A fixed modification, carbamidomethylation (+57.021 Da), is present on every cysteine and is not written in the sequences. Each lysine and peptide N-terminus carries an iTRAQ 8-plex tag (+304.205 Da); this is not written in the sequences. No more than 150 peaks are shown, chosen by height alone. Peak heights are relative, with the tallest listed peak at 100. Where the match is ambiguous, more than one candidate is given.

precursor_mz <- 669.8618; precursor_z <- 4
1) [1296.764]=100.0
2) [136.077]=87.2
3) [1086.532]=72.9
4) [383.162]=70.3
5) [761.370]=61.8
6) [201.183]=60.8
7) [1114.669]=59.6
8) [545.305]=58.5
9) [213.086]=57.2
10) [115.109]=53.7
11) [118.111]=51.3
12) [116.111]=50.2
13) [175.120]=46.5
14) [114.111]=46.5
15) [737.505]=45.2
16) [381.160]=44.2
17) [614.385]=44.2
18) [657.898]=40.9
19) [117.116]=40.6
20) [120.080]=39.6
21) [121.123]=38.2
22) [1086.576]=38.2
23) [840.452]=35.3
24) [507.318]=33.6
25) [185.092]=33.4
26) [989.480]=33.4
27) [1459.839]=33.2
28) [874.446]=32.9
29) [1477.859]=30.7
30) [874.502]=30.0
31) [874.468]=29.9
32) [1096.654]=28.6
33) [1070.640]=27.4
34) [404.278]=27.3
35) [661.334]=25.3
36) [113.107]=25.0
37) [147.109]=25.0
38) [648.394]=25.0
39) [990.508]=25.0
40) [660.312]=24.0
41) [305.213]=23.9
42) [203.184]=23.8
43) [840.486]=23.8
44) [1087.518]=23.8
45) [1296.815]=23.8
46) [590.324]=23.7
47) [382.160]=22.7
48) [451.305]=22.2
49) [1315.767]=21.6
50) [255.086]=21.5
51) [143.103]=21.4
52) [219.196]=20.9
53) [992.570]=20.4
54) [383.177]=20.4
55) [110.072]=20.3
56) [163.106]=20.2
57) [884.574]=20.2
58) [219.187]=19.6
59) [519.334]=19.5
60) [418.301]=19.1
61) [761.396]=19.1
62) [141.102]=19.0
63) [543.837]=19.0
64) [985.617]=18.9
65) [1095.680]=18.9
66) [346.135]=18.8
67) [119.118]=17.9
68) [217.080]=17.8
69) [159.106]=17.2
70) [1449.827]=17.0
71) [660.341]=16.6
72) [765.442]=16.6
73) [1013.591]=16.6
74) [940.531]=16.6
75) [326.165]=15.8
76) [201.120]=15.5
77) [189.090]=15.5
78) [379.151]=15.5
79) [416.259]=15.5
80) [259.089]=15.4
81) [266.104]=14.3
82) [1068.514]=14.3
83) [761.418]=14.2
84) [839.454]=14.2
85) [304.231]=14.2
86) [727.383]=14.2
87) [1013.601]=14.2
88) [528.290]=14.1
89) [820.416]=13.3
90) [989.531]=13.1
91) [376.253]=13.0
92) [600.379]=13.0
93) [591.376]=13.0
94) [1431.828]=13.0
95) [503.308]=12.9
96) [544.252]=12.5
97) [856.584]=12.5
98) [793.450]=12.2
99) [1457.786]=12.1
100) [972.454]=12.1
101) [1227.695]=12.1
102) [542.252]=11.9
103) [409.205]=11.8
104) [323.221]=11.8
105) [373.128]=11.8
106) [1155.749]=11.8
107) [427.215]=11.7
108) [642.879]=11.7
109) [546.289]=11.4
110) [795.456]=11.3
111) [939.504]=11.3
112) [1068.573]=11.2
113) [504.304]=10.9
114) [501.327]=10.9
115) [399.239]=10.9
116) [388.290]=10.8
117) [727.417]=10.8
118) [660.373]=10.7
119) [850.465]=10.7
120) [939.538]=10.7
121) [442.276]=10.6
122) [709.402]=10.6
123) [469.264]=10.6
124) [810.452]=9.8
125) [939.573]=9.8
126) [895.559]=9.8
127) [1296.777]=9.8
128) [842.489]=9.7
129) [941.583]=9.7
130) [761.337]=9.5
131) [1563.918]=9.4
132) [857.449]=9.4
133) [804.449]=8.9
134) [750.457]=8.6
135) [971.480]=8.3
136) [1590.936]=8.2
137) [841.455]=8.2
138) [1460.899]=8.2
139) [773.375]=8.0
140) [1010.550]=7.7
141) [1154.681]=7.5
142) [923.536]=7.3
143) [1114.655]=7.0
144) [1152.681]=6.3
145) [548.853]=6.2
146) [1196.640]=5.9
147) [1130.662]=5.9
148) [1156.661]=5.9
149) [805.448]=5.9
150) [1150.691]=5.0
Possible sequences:
- KFETLSYLPDLTDEQLR: 0.99
Modifications: only the fixed ones
Molecular formula: C107[13C]14H194N28[15N]2O37
Monoisotopic mass: 2675.4632 Da
Intensity explained: 39%
Backbone bonds with an ion: 15 of 16
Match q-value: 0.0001
From protein: Ribulose bisphosphate carboxylase small subunit (rbcS, A0A075M506)
Organism: Arachis hypogaea
Peaks accounted for: {"175.120": "y1", "416.259": "y3", "545.305": "y4", "660.341": "y5", "761.370": "y6", "874.468": "y7", "989.480": "y8", "1086.532": "y9", "737.505": "b1", "884.574": "b2", "507.318": "b3++", "1114.669": "b4", "614.385": "b5++", "657.898": "b6++", "1477.859": "b7", "1590.936": "b8", "399.239": "y3-NH3", "857.449": "y7-NH3", "971.480": "y8-H2O", "972.454": "y8-NH3", "1068.514": "y9-H2O", "1096.654": "b4-H2O", "1296.764": "b6-H2O", "1459.839": "b7-H2O", "856.584": "a2", "985.617": "a3", "136.077": "Y immonium", "305.213": "whole tag", "113.107": "reporter ion", "114.111": "reporter ion", "115.109": "reporter ion", "116.111": "reporter ion", "117.116": "reporter ion", "118.111": "reporter ion", "119.118": "reporter ion"}

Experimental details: The biological source of the sample is Arachis hypogaea. The sample: run type: fraction series; material: shell; extract: high-pH reversed-phase peptide fraction; itraq channels: mixed treatment conditions. Digestion of the proteins employed trypsin. Spectra were acquired on TripleTOF 5600.